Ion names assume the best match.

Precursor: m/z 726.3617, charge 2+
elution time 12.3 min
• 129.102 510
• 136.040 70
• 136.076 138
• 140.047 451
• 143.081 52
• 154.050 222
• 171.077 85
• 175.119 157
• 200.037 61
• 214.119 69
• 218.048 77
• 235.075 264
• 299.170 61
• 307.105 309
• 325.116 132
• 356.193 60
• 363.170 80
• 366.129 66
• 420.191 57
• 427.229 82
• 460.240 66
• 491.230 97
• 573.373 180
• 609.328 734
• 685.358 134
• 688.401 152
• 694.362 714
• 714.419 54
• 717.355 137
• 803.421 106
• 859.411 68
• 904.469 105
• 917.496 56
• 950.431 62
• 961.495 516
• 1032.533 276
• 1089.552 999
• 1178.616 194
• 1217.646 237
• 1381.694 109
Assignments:
m/z 175.12: y1 +R
m/z 573.37: y5
m/z 688.40: y6 +D
m/z 803.42: y7 +D
m/z 904.47: y8 +T
m/z 961.50: y9 +G
m/z 1032.53: y10 +A
m/z 1089.55: y11 +G
m/z 1217.65: y12 +K
m/z 609.33: y12++
m/z 235.08: b2 +SM(+15.99)
m/z 363.17: b3 +K
m/z 420.19: b4 +G
m/z 491.23: b5 +A
m/z 171.08: b2-CH4SO
m/z 299.17: b3-CH4SO
m/z 356.19: b4-CH4SO
m/z 427.23: b5-CH4SO
m/z 694.36: parent-CH4SO++
m/z 717.36: parent-H2O++
Plausible peptides:
  SM(+15.99)KGAGTDDATLIR [0.99]
Mods: oxidation on M2; Elemental formula: C58H102N18O23S; Calculated monoisotopic mass: 1450.7086 Da; Precursor error: +0.2 ppm; Matched intensity: 64%; Backbone bonds with an ion: 9 of 13; Organism: Stylophora pistillata; Stretches of unproven order: S1-M2, A10-I13

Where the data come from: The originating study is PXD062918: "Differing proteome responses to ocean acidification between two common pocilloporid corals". Sample: Stylophora pistillata. Protease used: trypsin. MS/MS fragmentation: HCD.